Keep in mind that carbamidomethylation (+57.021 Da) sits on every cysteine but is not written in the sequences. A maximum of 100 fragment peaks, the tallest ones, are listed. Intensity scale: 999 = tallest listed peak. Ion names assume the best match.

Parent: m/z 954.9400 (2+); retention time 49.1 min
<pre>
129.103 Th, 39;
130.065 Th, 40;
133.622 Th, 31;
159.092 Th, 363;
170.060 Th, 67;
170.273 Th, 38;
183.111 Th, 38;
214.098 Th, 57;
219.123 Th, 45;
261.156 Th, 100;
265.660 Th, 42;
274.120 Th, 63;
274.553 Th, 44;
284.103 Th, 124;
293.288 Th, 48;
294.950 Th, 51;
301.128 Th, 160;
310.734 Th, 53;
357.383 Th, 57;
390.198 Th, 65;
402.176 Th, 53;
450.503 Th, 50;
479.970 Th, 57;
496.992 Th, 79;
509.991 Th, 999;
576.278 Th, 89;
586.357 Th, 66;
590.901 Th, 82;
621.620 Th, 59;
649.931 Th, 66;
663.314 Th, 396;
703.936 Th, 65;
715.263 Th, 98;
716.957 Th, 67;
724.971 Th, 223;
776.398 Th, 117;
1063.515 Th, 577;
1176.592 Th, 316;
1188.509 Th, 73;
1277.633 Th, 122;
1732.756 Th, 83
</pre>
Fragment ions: y2 +NK at 261.156; y3 +E at 390.198; y4 +W at 576.278; y5 +S at 663.314; y6 +I at 776.398; y9 +GTE at 1063.515; y10 +L at 1176.592; y11 +T at 1277.633; b2 +WN at 301.128; b3 +T at 402.176; y1-H2O at 129.103; b2-NH3 at 284.103; b6-NH3 at 715.263; internal-SW at 274.120; imm W at 159.092
Matches: {"WNTDNTLGTEISWENK at M+1": 0.80, "WNTDN(deam)TLGTEISWENK": 0.10}
The 1 Da shift has two readings: isotope or deamidation.
Protein match: Non-selective voltage-gated ion channel VDAC3 (VDAC3, Q9Y277)
Species: Homo sapiens
Precursor neutral mass: 1907.865 Da (M+1 peak)

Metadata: Taxonomy: Homo sapiens. Protein cleavage by trypsin. Fragmentation used: HCD.